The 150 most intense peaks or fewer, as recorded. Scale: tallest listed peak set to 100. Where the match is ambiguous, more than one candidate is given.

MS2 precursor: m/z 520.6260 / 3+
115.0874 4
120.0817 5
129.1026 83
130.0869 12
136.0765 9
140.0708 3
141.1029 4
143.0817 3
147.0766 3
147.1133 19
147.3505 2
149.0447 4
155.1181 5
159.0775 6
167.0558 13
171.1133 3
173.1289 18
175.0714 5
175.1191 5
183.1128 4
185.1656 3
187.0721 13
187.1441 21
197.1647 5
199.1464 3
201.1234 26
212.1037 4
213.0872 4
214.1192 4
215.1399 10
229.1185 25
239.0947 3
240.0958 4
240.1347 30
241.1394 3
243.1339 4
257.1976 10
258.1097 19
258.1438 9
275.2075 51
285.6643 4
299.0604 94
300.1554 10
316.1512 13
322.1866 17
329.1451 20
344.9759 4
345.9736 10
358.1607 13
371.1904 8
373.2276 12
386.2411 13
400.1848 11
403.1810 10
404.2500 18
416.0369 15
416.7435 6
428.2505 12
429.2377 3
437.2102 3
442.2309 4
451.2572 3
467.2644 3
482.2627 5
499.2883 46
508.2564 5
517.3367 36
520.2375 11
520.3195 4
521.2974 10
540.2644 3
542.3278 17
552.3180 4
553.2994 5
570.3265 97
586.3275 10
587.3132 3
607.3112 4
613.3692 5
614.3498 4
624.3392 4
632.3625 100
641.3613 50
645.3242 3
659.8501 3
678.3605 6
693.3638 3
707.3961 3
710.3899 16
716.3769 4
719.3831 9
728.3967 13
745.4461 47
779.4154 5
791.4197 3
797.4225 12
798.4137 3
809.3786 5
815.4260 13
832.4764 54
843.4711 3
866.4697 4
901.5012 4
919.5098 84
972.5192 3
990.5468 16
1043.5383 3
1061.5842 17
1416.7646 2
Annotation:
ion	m/z
y1	147.1133
y2	275.2075
y3	404.2500
y4	517.3367
y5	632.3625
y6	745.4461
y6^2	373.2276
y7	832.4764
y7^2	416.7435
y8	919.5098
y9	990.5468
y10	1061.5842
y13^2	659.8501
b4	428.2505
b5	499.2883
b6	570.3265
b6^2	285.6643
b7	641.3613
b8	728.3967
b9	815.4260
b11	1043.5383
y1-H2O	129.1026
y1-NH3	130.0869
y2-H2O	257.1976
y3-H2O	386.2411
y5-H2O	614.3498
y8-H2O	901.5012
y8-H2O^2	451.2572
b5-NH3	482.2627
b6-H2O	552.3180
b6-NH3	553.2994
b7-NH3	624.3392
b8-H2O	710.3899
b9-H2O	797.4225
a6	542.3278
a7	613.3692
internal-AA-CO	115.0874
internal-AA	143.0817
internal-SS-CO	147.0766
internal-AS	159.0775
internal-SL-CO	173.1289
internal-SS	175.0714
internal-SL-H2O	183.1128
internal-DA	187.0721
internal-SL	201.1234
internal-AAA	214.1192
internal-LE-CO	215.1399
internal-LD	229.1185
internal-EK-H2O	240.1347
internal-LE	243.1339
internal-DAA	258.1097
internal-EK	258.1438
internal-LDA	300.1554
internal-SLD	316.1512
internal-DAAA	329.1451
internal-DLE	358.1607
internal-LDAA	371.1904
internal-SSLD	403.1810
internal-SLDL	429.2377
internal-EK-H2O iso1	241.1394
Candidate: KLDAAAASSLDLEKK, 99%
Modified residues: none
Formula: C67H118N18O24
Calculated monoisotopic mass: 1558.8566 Da
Precursor mass error: -0.3 ppm
Matched intensity: 76%
Bond coverage: 12 of 14
Protein match: Transaldolase (BJF96_g5255, A0A444RSW9)
Location: 263-277
Precursor neutral mass: 1558.856 Da
Order not fixed by the main ion series: K1-L2, D3-A4

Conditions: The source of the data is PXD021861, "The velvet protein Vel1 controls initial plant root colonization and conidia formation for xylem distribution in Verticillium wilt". Taxonomy: Verticillium dahliae JR2. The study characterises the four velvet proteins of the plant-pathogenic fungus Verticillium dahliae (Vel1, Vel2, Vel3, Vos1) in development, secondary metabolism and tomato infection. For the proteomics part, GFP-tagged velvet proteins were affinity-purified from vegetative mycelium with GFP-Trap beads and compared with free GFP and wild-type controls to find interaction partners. Conditions of this sample: strain: JR2; material: mycelium; medium: potato dextrose medium; time: 72 h growth; extract: GFP-Trap affinity pull-down. Cleaved with trypsin. The data come from Q Exactive HF. These are deconvoluted peaks, so an ion of higher charge, the precursor included, can appear at its 1+ m/z.